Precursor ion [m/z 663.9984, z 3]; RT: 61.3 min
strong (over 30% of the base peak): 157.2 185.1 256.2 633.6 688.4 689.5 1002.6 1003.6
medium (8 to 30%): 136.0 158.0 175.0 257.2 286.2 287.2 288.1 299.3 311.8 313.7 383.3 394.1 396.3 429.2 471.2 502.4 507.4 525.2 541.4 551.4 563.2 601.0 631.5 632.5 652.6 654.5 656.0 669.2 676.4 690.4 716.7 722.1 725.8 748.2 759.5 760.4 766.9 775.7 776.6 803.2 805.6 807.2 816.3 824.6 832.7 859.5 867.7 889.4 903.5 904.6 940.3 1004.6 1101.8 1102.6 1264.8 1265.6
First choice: ALAANGDIYVNEAFSAAHR
ID confidence: confident, 99%
Formula: C87H132N26O28; Intensity explained: 43%; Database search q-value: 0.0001; Protein: Phosphoglycerate kinase (pgk, A9W5A7); Protein positions: 135-153; Neutral mass: 1988.973 Da
Identified fragments: 136.0 (Y immonium); 157.2 (a2 or y1-H2O); 185.1 (b2); 256.2 (b3); 299.3 (a4); 383.3 (y3); 541.4 (y5); 551.4 (y10++); 688.4 (y6); 759.5 (y7); 775.7 (y14++); 832.7 (y15++); 889.4 (b9); 903.5 (y17++); 1002.6 (y9); 1003.6 (y9 isotope); 1264.8 (y11)

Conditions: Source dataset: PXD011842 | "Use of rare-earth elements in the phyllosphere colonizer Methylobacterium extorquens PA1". Origin (species): Methylorubrum extorquens PA1. The digest was prepared with trypsin. MS instrument: Orbitrap Fusion | fragmentation: HCD. The fragment scans are low resolution (about ±0.5 m/z).